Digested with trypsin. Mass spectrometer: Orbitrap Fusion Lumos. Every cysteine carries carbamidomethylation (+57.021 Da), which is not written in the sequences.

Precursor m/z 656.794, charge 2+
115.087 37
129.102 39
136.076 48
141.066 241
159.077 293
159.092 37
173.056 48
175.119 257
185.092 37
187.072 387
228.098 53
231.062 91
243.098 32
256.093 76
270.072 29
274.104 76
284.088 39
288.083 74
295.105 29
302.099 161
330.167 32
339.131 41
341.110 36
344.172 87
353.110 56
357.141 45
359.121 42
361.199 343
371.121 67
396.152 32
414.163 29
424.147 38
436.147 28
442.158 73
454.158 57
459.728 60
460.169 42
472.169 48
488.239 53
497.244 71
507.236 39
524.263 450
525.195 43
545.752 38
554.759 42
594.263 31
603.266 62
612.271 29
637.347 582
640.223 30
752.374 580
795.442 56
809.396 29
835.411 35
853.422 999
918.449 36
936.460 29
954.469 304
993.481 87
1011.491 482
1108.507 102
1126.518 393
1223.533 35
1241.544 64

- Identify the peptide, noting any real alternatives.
  ADDGTTDLYWR
Match probability: 99%

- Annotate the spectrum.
  y1	175.12
y2	361.20
y3	524.26
y4	637.35
y5	752.37
y6	853.42
y7	954.47
y8	1011.49
y9	1126.52
y10	1241.54
b2	187.07
b3	302.10
b4	359.12
b5	460.17
y2-17	344.17
y3-17	507.24
y6-18	835.41
y7-18	936.46
y8-18	993.48
y8-18^2	497.24
y9-18	1108.51
y9-18^2	554.76
y10-18	1223.53
y10-18^2	612.27
b3-18	284.09
b4-18	341.11
b5-18	442.16
a2	159.08
a3	274.10
internal DG	173.06
internal DD	231.06
internal DDG	288.08
internal TDL	330.17
immonium Y	136.08
immonium W	159.09

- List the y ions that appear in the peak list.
  y1, y2, y3, y4, y5, y6, y7, y8, y9 and y10.

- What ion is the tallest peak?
  The ion y6 accounts for m/z 853.422: the last 6 residues (TDLYWR), charge 1+.

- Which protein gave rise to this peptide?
  S9 family peptidase (CLI71_08980, A0A2A6EE75), residues 489 to 499; it is shared, with other genes numbering 13.

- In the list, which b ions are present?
  b2, b3, b4 and b5.